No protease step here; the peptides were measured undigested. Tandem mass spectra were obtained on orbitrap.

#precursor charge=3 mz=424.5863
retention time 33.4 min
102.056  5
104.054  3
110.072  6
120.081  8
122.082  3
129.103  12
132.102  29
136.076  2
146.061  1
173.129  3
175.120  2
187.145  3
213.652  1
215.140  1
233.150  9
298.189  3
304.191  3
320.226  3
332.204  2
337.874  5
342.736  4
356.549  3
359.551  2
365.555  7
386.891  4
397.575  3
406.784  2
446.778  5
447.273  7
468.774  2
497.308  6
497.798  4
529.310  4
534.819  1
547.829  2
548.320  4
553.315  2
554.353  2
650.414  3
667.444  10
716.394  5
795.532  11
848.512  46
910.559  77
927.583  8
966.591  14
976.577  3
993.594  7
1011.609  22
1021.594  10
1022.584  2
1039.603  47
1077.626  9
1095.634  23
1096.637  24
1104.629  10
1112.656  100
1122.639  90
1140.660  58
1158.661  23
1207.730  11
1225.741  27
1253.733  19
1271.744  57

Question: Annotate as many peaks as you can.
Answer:
132.102 → y1 +L
233.150 → y2 +T
213.652 → b3²⁺ +RLR
554.353 → b4 +Q
667.444 → b5 +I
795.532 → b6 +K
910.559 → b7 +D
1039.603 → b8 +E
1140.660 → b9 +T
215.140 → y2-H2O
650.414 → b5-NH3
446.778 → b7-H2O²⁺
447.273 → b7-NH3²⁺
1021.594 → b8-H2O
1022.584 → b8-NH3
1122.639 → b9-H2O
1011.609 → a8
1112.656 → a9
1271.744 → precursor
102.056 → immonium E

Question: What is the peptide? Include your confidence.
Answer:
1) RLRQIKDETL - firm